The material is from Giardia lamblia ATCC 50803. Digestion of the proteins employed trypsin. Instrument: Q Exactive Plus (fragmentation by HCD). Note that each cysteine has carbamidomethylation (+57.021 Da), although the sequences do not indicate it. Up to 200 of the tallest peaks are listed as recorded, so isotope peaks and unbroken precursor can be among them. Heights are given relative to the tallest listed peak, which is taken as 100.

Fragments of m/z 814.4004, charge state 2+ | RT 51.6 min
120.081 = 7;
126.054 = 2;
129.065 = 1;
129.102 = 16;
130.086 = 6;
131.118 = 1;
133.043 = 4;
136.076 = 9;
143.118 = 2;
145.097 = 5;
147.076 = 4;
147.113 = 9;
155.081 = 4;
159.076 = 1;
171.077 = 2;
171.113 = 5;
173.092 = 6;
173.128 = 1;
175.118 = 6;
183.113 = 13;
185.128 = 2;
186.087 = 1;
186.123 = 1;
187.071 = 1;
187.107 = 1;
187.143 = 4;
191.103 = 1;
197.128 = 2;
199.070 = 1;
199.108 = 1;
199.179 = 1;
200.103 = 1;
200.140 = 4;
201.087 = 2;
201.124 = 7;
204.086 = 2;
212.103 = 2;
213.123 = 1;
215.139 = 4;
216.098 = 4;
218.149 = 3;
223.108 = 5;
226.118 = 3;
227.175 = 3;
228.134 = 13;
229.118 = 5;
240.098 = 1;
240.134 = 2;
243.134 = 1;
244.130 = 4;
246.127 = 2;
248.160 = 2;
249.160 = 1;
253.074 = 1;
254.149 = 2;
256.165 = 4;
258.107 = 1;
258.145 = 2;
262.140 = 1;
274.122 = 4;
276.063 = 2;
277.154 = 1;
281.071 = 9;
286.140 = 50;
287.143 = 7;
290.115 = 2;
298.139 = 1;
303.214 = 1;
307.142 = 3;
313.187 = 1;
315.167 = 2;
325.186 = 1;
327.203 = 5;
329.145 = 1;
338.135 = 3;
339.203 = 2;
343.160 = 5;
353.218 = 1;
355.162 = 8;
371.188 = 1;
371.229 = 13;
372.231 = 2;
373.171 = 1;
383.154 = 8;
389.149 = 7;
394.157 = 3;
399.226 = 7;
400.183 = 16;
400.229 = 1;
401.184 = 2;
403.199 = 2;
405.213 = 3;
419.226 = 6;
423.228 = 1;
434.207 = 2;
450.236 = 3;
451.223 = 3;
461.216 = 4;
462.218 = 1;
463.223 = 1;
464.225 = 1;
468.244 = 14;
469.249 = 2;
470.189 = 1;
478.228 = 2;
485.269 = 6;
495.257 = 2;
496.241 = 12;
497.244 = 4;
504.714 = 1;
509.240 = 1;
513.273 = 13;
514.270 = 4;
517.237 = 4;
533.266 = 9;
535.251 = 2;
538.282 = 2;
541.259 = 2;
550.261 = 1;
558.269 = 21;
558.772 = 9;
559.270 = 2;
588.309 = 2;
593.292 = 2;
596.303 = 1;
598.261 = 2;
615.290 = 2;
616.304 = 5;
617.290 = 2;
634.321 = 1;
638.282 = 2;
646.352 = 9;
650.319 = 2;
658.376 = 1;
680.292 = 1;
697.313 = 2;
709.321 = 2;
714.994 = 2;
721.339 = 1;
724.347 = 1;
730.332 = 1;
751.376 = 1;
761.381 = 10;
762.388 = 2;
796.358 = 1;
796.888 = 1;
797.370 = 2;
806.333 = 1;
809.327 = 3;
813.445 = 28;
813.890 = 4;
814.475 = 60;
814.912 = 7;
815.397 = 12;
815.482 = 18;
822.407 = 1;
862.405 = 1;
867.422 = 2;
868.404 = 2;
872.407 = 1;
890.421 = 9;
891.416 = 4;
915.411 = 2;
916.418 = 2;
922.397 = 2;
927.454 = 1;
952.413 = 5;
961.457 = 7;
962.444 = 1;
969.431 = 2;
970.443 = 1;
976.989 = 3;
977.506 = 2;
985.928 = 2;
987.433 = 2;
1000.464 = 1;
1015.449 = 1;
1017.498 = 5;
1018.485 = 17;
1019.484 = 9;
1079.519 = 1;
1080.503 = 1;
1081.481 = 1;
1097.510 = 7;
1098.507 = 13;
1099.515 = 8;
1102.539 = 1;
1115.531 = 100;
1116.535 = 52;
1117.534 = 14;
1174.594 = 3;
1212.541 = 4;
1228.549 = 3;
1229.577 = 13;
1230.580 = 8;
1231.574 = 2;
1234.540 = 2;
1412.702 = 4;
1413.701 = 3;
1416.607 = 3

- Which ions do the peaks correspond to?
  147.113 is y1 +K; 248.160 is y2 +T; 419.226 is y4 +GN; 533.266 is y5 +N; 646.352 is y6 +L; 761.381 is y7 +D; 890.421 is y8 +E; 961.457 is y9 +A; 1018.485 is y10 +G; 1115.531 is y11 +P; 558.269 is y11++; 1229.577 is y12 +N; 615.290 is y12++; 171.113 is b2 +LG; 286.140 is b3 +D; 399.226 is b4 +L; 867.422 is b9; 129.102 is y1-H2O; 130.086 is y1-NH3; 872.407 is y8-H2O; 1000.464 is y10-H2O; 1097.510 is y11-H2O; 1098.507 is y11-NH3; 1212.541 is y12-NH3; 495.257 is b5-H2O; 496.241 is b5-NH3; 593.292 is b6-NH3; 650.319 is b7-NH3; 143.118 is a2; 258.145 is a3; 371.229 is a4; 129.065 is internal-GA; 155.081 is internal-PG; 173.092 is internal-AE-CO; 200.140 is internal-LN-CO; 201.087 is internal-AE; 201.124 is internal-DL-CO; 212.103 is internal-NP; 216.098 is internal-NT; 226.118 is internal-PGA; 228.134 is internal-LN; 229.118 is internal-DL; 240.098 is internal-GAE-H2O; 258.107 is internal-GAE; 325.186 is internal-LNP; 343.160 is internal-DLN; 355.162 is internal-PGAE; 400.183 is internal-GDLN; 470.189 is internal-PGAED; 287.143 is b3 M+1; 372.231 is a4 M+1; 400.229 is b4 M+1; 401.184 is internal-GDLN M+1; 497.244 is b5-NH3 M+1; 558.772 is y11++ M+1; 559.270 is y11++ M+2; 762.388 is y7 M+1; 1019.484 is y10 M+1; 1099.515 is y11-NH3 M+1; 1116.535 is y11 M+1; 1117.534 is y11 M+2; 1230.580 is y12 M+1; 1231.574 is y12 M+2

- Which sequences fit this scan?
  LGDLNPGAEDLNGNTK (secure)

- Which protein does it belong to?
  Small ribosomal subunit protein eS1 (GL50803_16265, A8BS79, Giardia intestinalis), residues 68 to 83.